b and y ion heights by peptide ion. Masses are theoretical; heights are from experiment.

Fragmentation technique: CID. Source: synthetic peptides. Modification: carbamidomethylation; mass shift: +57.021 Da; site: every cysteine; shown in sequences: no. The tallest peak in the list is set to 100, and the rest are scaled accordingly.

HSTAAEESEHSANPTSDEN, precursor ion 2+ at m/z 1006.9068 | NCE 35
(326.146,1%) (b3+)
(377.130,1%) (y3+)
(397.183,2%) (b4+)
(464.162,3%) (y4+)
(468.220,3%) (b5+)
(471.694,1%) (b9++)
(540.223,1%) (b10++)
(565.210,5%) (y5+)
(583.739,1%) (b11++)
(597.263,5%) (b6+)
(619.258,1%) (b12++)
(644.258,10%) (y12++)
(662.263,61%) (y6+)
(676.279,7%) (b13++)
(708.779,1%) (y13++)
(724.805,1%) (b14++)
(726.305,11%) (b7+)
(773.300,1%) (y14++)
(775.329,8%) (b15++)
(776.306,18%) (y7+)
(808.819,1%) (y15++)
(813.337,5%) (b8+)
(847.343,4%) (y8+)
(934.375,8%) (y9+)
(938.377,2%) (y18++)
(940.880,77%) (b18++)
(942.380,14%) (b9+)
(1071.434,11%) (y10+)
(1079.439,20%) (b10+)
(1166.471,9%) (b11+)
(1200.476,4%) (y11+)
(1237.508,22%) (b12+)
(1287.508,10%) (y12+)
(1351.551,100%) (b13+)
(1416.551,7%) (y13+)
(1448.604,2%) (b14+)
(1545.594,6%) (y14+)
(1549.651,3%) (b15+)
(1616.631,5%) (y15+)
(1636.683,1%) (b16+)
(1687.668,3%) (y16+)
(1751.710,1%) (b17+)
(1788.715,8%) (y17+)
(1875.748,2%) (y18+)
(1880.753,1%) (b18+)

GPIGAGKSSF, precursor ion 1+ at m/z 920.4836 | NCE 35
(268.166,1%) (b3+)
(325.187,3%) (b4+)
(340.150,2%) (y3+)
(396.224,23%) (b5+)
(453.246,30%) (b6+)
(468.245,11%) (y4+)
(525.267,36%) (y5+)
(581.341,100%) (b7+)
(596.304,26%) (y6+)
(653.325,84%) (y7+)
(668.373,53%) (b8+)
(755.405,69%) (b9+)
(766.409,16%) (y8+)
(863.462,4%) (y9+)

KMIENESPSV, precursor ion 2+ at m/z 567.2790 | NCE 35
(205.118,4%) (y2+)
(260.143,2%) (b2+)
(302.171,62%) (y3+)
(373.181,11%) (b6++)
(373.227,11%) (b3+)
(389.203,29%) (y4+)
(416.697,1%) (b7++)
(465.223,9%) (b8++)
(502.269,15%) (b4+)
(508.740,24%) (b9++)
(518.246,4%) (y5+)
(616.312,4%) (b5+)
(632.289,11%) (y6+)
(745.355,32%) (b6+)
(761.331,12%) (y7+)
(832.387,100%) (b7+)
(874.415,5%) (y8+)
(929.440,1%) (b8+)
(1005.456,1%) (y9+)
(1016.472,12%) (b9+)

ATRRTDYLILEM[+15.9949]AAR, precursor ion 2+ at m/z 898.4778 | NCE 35
(317.193,1%) (y3+)
(329.193,4%) (b3+)
(410.223,1%) (y7++)
(432.720,1%) (b7++)
(464.229,12%) (y4+)
(485.294,11%) (b4+)
(586.342,2%) (b5+)
(593.271,2%) (y5+)
(602.346,1%) (b10++)
(656.334,2%) (y11++)
(666.867,9%) (b11++)
(701.369,71%) (b6+)
(706.355,3%) (y6+)
(734.385,10%) (y12++)
(740.385,3%) (b12++)
(775.903,4%) (b13++)
(811.422,32%) (b14++)
(812.435,8%) (y13++)
(819.439,6%) (y7+)
(864.432,4%) (b7+)
(932.523,2%) (y8+)
(977.516,1%) (b8+)
(1090.600,3%) (b9+)
(1095.587,100%) (y9+)
(1203.684,4%) (b10+)
(1210.614,11%) (y10+)
(1311.661,7%) (y11+)
(1332.727,22%) (b11+)
(1467.762,4%) (y12+)
(1479.762,1%) (b12+)
(1550.800,1%) (b13+)
(1621.837,6%) (b14+)

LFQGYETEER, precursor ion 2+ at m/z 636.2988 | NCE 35
(261.160,18%) (b2+)
(304.162,11%) (y2+)
(332.151,2%) (y5++)
(389.218,17%) (b3+)
(413.682,1%) (y6++)
(433.204,11%) (y3+)
(442.193,1%) (y7++)
(446.240,7%) (b4+)
(506.223,94%) (y8++)
(534.252,25%) (y4+)
(579.757,24%) (y9++)
(609.303,14%) (b5+)
(663.294,36%) (y5+)
(738.346,8%) (b6+)
(826.358,22%) (y6+)
(839.393,3%) (b7+)
(883.379,100%) (y7+)
(968.436,5%) (b8+)
(1011.438,56%) (y8+)
(1097.479,3%) (b9+)
(1158.506,1%) (y9+)

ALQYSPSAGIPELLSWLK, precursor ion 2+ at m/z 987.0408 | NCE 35
(313.187,3%) (b3+)
(446.276,5%) (y3+)
(476.250,5%) (b4+)
(533.308,12%) (y4+)
(563.282,21%) (b5+)
(578.342,1%) (y10++)
(646.392,6%) (y5+)
(657.377,1%) (y12++)
(660.335,3%) (b6+)
(705.903,4%) (y13++)
(747.367,4%) (b7+)
(749.419,3%) (y14++)
(759.476,10%) (y6+)
(818.404,21%) (b8+)
(830.951,5%) (y15++)
(875.426,8%) (b9+)
(888.519,2%) (y7+)
(894.980,9%) (y16++)
(951.522,5%) (y17++)
(1085.563,2%) (b11+)
(1098.656,6%) (y9+)
(1155.677,33%) (y10+)
(1214.605,3%) (b12+)
(1226.714,8%) (y11+)
(1313.746,4%) (y12+)
(1327.689,3%) (b13+)
(1410.799,100%) (y13+)
(1440.773,7%) (b14+)
(1497.831,22%) (y14+)
(1527.805,1%) (b15+)
(1660.895,7%) (y15+)
(1713.885,2%) (b16+)
(1788.953,1%) (y16+)
(1826.969,3%) (b17+)

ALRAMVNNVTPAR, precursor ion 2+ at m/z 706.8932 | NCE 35
(246.156,3%) (y2+)
(329.188,4%) (y6++)
(341.230,26%) (b3+)
(343.209,26%) (y3+)
(378.713,3%) (b7++)
(386.209,3%) (y7++)
(412.267,9%) (b4+)
(435.734,8%) (b8++)
(435.743,8%) (y8++)
(444.257,31%) (y4+)
(485.269,7%) (b9++)
(501.263,9%) (y9++)
(543.307,33%) (b5+)
(543.325,33%) (y5+)
(584.319,8%) (b11++)
(614.833,35%) (y11++)
(642.376,56%) (b6+)
(657.368,43%) (y6+)
(671.375,34%) (y12++)
(756.419,24%) (b7+)
(771.411,45%) (y7+)
(870.461,63%) (b8+)
(870.479,63%) (y8+)
(969.530,33%) (b9+)
(1001.520,39%) (y9+)
(1070.578,80%) (b10+)
(1072.557,100%) (y10+)
(1167.630,7%) (b11+)
(1228.658,1%) (y11+)
(1238.667,48%) (b12+)

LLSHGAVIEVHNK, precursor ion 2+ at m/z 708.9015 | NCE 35
(227.175,2%) (b2+)
(261.156,13%) (y2+)
(290.166,1%) (b6++)
(314.207,4%) (b3+)
(339.700,1%) (b7++)
(370.208,1%) (y6++)
(396.242,1%) (b8++)
(398.215,15%) (y3+)
(419.743,1%) (y7++)
(451.266,12%) (b4+)
(455.261,1%) (y8++)
(497.283,28%) (y4+)
(508.288,8%) (b5+)
(510.298,3%) (b10++)
(552.301,56%) (y10++)
(578.827,20%) (b11++)
(579.325,37%) (b6+)
(595.817,100%) (y11++)
(626.326,19%) (y5+)
(635.849,55%) (b12++)
(652.359,20%) (y12++)
(678.393,41%) (b7+)
(739.410,31%) (y6+)
(791.477,22%) (b8+)
(838.478,39%) (y7+)
(909.515,17%) (y8+)
(920.520,28%) (b9+)
(966.537,49%) (y9+)
(1019.588,29%) (b10+)
(1103.596,6%) (y10+)
(1156.647,16%) (b11+)
(1190.628,6%) (y11+)
(1270.690,9%) (b12+)